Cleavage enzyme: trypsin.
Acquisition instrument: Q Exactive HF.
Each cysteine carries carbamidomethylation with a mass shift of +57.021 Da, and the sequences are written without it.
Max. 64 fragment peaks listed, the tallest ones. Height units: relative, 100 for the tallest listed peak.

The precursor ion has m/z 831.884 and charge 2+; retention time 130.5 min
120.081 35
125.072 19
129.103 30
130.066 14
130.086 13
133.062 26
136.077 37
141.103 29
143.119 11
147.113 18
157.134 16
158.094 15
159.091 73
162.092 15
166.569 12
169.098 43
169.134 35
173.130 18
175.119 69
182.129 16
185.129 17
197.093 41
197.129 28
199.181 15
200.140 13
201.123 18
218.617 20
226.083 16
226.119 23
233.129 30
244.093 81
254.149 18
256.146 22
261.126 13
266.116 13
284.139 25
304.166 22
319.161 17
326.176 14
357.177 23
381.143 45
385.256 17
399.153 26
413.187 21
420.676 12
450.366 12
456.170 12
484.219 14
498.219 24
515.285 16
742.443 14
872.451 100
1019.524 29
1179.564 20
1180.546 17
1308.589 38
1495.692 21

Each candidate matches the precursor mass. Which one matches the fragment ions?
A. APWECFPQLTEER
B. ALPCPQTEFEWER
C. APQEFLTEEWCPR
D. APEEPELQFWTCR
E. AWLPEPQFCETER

A, peptide APWECFPQLTEER.

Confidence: almost certain
Annotation: y1 at 175.119 | y2 at 304.166 | y7 at 872.451 | y8 at 1019.524 | y9 at 1179.564 | y10 at 1308.589 | b2 at 169.098 | b4 at 484.219 | y1-NH3 at 158.094 | a2 at 141.103 | internal-PWE at 413.187 | imm(F) at 120.081 | imm(W) at 159.091